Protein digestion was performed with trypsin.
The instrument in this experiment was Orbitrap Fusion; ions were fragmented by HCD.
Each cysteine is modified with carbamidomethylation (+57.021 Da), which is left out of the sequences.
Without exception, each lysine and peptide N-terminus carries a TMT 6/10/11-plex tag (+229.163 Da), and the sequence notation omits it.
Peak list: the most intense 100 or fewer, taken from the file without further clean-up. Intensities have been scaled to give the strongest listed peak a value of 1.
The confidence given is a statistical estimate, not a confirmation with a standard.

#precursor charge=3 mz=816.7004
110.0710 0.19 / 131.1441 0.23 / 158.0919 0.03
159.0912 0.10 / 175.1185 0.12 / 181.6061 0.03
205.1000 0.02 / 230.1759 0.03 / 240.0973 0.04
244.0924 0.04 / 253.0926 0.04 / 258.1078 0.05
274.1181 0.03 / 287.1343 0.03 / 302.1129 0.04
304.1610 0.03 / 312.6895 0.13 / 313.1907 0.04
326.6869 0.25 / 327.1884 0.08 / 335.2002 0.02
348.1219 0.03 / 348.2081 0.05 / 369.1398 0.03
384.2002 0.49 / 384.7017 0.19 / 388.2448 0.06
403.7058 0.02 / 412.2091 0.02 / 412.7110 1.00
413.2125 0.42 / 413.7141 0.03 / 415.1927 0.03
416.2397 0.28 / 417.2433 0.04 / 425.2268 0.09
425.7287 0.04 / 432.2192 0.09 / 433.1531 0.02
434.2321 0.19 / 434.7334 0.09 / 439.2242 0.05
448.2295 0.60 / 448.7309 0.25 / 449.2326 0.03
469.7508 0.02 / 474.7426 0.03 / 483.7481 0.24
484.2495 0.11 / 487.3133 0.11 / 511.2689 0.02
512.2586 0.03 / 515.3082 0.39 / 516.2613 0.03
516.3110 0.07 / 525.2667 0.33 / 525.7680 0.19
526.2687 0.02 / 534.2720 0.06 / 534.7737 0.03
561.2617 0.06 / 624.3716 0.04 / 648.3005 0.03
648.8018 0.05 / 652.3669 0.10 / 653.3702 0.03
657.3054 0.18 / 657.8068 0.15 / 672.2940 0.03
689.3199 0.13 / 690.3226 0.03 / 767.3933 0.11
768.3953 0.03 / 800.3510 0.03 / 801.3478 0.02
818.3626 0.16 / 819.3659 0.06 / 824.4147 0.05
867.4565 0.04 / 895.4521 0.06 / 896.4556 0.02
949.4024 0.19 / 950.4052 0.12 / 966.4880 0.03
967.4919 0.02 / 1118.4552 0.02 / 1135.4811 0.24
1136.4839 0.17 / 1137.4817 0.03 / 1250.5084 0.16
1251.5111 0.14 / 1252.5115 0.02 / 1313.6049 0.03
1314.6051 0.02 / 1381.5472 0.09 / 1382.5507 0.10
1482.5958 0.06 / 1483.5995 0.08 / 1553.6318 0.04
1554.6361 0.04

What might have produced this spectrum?
#1 GEVHDGAATMDWMEQEQER	firm, 99%

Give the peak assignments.
110.0710 immonium H; 131.1441 reporter ion; 158.0919 y1-NH3; 159.0912 immonium W; 175.1185 y1; 240.0973 int. EQ-H2O; 244.0924 int. DGA; 253.0926 int. HD; 258.1078 int. EQ; 274.1181 int. DW-CO; 287.1343 y2-NH3; 302.1129 int. DW; 304.1610 y2; 326.6869 b4++; 327.1884 b4++ isotope; 348.1219 int. TMD; 384.2002 b5++; 384.7017 b5++ isotope; 388.2448 a2; 403.7058 b6-H2O++; 412.7110 b6++; 413.2125 b6++ isotope; 413.7141 b6++ 2nd isotope; 415.1927 y3-NH3; 416.2397 b2; 417.2433 b2 isotope; 432.2192 y3; 433.1531 int. MDW; 439.2242 b7-H2O++; 448.2295 b7++; 448.7309 b7++ isotope; 449.2326 b7++ 2nd isotope; 474.7426 b8-H2O++; 483.7481 b8++; 484.2495 b8++ isotope; 487.3133 a3; 515.3082 b3; 516.3110 b3 isotope; 525.2667 b9-H2O++; 525.7680 b9-H2O++ isotope; 526.2687 b9-H2O++ 2nd isotope; 534.2720 b9++; 534.7737 b9++ isotope; 561.2617 y4; 624.3716 a4; 648.3005 b11-H2O++; 648.8018 b11-H2O++ isotope; 652.3669 b4; 653.3702 b4 isotope; 657.3054 b11++; 657.8068 b11++ isotope; 672.2940 y5-NH3; 689.3199 y5; 690.3226 y5 isotope; 767.3933 b5; 768.3953 b5 isotope; 800.3510 y6-H2O; 801.3478 y6-H2O isotope; 818.3626 y6; 819.3659 y6 isotope; 824.4147 b6; 867.4565 a7; 895.4521 b7; 896.4556 b7 isotope; 949.4024 y7; 950.4052 y7 isotope; 966.4880 b8; 967.4919 b8 isotope; 1118.4552 y8-NH3; 1135.4811 y8; 1136.4839 y8 isotope; 1137.4817 y8 2nd isotope; 1250.5084 y9; 1251.5111 y9 isotope; 1252.5115 y9 2nd isotope; 1313.6049 b11; 1314.6051 b11 isotope; 1381.5472 y10; 1382.5507 y10 isotope; 1482.5958 y11; 1483.5995 y11 isotope; 1553.6318 y12; 1554.6361 y12 isotope